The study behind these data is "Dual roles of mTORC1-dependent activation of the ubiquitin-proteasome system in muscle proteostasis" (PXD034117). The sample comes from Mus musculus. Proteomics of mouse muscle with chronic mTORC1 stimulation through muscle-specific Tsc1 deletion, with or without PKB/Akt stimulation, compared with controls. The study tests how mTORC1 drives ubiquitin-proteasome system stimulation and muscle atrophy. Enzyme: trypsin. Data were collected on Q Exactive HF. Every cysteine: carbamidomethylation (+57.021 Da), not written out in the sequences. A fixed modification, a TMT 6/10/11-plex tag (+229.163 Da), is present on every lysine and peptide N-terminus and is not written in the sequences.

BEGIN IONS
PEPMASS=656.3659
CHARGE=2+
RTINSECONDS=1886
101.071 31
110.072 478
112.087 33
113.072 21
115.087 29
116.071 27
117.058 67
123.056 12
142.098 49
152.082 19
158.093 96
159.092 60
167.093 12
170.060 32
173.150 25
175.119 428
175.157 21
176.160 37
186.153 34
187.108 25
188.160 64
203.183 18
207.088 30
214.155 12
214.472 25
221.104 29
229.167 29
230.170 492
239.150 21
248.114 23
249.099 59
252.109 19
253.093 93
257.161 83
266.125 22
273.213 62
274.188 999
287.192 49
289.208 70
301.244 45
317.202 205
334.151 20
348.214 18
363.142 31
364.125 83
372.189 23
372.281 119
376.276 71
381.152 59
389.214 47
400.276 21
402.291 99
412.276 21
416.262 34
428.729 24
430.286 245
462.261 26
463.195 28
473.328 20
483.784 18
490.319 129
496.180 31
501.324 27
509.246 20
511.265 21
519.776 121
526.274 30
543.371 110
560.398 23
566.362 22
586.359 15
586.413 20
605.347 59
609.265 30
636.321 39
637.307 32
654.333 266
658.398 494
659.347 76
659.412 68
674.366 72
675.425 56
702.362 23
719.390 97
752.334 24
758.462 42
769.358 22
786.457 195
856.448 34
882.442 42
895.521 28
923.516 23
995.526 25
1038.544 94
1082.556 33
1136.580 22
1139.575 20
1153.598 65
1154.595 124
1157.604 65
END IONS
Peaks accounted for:
175.119  y1 +R
274.188  y2 +V
389.214  y3 +D
526.274  y4 +H
654.333  y5 +Q
769.358  y6 +D
882.442  y7 +L
995.526  y8 +I
317.202  b1 +S
430.286  b2 +I
543.371  b3 +L
658.398  b4 +D
786.457  b5 +Q
923.516  b6 +H
462.261  b6++
1038.544  b7 +D
519.776  b7++
158.093  y1-NH3
257.161  y2-NH3
372.189  y3-NH3
509.246  y4-NH3
636.321  y5-H2O
637.307  y5-NH3
752.334  y6-NH3
412.276  b2-H2O
511.265  b7-NH3++
289.208  a1
402.291  a2
758.462  a5
895.521  a6
253.093  internal HD
266.125  internal QH
381.152  internal DQH
496.180  internal DQHD
101.071  Imm-Q
110.072  Imm-H
112.087  Imm-R-NH3
230.170  intact tag
Peptide call: SILDQHDVR
ID confidence: 99%
Modifications: only the fixed ones
Calculated monoisotopic mass: 1310.7146 Da
Share of listed intensity explained: 67%
Bond coverage: 8 of 8
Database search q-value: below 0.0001
Taxon: Mus musculus
Stretches of unproven order: none